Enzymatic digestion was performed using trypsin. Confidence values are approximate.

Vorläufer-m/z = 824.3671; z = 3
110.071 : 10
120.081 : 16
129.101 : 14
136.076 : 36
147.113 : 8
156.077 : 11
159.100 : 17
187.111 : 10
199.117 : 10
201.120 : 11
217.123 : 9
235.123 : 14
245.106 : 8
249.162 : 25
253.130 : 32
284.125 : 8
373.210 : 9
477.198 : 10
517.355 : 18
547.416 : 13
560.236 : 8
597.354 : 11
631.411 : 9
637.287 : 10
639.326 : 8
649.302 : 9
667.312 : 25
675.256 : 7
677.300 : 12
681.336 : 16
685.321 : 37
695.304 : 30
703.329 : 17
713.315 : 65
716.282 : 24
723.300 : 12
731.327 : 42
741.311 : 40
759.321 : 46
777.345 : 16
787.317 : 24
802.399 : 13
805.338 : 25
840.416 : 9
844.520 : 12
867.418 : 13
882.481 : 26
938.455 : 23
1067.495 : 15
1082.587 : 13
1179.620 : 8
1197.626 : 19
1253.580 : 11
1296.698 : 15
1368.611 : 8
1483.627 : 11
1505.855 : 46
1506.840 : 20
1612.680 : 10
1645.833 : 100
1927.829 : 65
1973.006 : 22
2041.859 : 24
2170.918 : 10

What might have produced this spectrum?
VSIEDPFAEDDWEAWSHFYK (confidence 99%)

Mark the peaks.
110.071 immonium H
120.081 immonium F
136.076 immonium Y
147.113 y1
187.111 b2
681.336 y5
867.418 y6
938.455 y7
1067.495 y8
1253.580 y9
1368.611 y10
1483.627 y11
1612.680 y12
1927.829 y15